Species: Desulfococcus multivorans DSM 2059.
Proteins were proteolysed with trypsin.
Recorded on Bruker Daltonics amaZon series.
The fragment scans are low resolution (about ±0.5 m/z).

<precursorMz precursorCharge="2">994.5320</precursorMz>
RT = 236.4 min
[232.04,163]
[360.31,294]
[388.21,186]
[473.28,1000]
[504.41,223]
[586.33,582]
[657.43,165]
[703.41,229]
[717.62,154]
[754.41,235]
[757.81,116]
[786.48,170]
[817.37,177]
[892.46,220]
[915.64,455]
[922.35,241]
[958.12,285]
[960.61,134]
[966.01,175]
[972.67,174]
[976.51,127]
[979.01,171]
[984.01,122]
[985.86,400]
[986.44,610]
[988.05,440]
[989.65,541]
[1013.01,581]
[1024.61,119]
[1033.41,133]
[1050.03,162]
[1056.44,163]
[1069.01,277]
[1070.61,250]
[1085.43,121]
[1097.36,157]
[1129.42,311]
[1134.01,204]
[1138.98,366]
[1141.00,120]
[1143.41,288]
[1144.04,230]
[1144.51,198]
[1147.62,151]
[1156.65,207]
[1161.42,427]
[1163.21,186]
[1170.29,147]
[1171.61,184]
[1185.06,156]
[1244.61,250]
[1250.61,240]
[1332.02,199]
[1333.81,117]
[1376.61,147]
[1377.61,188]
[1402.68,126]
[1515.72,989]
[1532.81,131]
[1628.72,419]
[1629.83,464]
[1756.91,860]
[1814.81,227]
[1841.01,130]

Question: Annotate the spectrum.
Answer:
232.04 y2
360.31 y3
473.28 y4
586.33 y5
657.43 y6
703.41 b6
786.48 y7
915.64 y8
960.61 b8
985.86 precursor-H2O++
986.44 precursor-NH3++
1056.44 b9-NH3
1156.65 y10
1402.68 b12
1515.72 b13
1628.72 b14
1629.83 b14 M+1
1756.91 b15

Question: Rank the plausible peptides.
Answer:
1. IFEDVVEQIEEAILQGR | confident

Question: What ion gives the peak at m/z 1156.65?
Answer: The peak at m/z 1156.65 is assigned to y10, which represents the last 10 residues (QIEEAILQGR), charge 1+.